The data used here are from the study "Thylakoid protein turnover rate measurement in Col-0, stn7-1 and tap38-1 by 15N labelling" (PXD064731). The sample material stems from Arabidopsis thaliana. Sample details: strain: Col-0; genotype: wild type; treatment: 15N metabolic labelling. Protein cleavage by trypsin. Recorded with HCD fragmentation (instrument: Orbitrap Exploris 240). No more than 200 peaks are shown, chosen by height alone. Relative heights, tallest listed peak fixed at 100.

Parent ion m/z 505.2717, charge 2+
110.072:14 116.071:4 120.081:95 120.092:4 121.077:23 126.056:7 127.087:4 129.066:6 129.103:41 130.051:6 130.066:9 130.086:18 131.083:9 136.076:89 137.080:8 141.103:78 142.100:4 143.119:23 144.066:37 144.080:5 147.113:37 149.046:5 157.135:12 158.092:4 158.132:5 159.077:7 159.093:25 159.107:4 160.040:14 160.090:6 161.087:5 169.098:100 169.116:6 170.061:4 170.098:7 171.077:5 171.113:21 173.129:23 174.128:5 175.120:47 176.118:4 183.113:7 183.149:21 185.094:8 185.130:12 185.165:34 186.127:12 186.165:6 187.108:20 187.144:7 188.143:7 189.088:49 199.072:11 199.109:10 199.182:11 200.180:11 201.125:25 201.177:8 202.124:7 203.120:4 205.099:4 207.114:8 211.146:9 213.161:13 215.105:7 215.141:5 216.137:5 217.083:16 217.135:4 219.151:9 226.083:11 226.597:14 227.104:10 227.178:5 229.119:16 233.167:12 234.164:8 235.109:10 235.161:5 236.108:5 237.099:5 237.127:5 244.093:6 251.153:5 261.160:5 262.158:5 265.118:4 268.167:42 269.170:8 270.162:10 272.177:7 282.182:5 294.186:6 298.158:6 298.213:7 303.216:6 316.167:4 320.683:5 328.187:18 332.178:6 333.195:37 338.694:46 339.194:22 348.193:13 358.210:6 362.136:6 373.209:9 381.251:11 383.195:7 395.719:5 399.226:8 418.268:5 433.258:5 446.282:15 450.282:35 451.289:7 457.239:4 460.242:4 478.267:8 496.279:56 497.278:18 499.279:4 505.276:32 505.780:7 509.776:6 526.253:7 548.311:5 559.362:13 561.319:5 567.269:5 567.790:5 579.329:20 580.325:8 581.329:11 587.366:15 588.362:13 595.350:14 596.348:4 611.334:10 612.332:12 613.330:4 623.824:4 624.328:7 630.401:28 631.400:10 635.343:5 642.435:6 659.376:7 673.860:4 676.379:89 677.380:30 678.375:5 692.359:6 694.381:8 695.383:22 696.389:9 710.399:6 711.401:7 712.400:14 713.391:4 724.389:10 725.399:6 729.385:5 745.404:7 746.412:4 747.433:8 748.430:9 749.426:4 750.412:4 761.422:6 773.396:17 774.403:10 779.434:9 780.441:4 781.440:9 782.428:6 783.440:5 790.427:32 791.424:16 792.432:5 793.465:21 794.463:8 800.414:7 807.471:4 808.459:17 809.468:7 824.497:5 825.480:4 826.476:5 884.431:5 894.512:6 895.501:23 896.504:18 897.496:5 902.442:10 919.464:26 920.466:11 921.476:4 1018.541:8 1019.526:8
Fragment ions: y1 +K (147.113), y2 +W (333.195), y3 +L (446.282), y4 +L (559.362), y5 +A (630.401), y6 +Y (793.465), y7 +T (894.512), b2 +DT (217.083), y1-H2O (129.103), y1-NH3 (130.086), y2-NH3 (316.167), b2-H2O (199.072), b3-H2O (362.136), a2 (189.088), precursor^2+ (505.276), imm. Y (136.076), imm. W (159.093), imm. Y iso1 (137.080), precursor^2+ iso1 (505.780), y5 iso1 (631.400), y6 iso1 (794.463)
Putative IDs: {"DTYALLWK": "99%"}
Mods: none
Precursor error: +0.8 ppm
Explained intensity: 18%
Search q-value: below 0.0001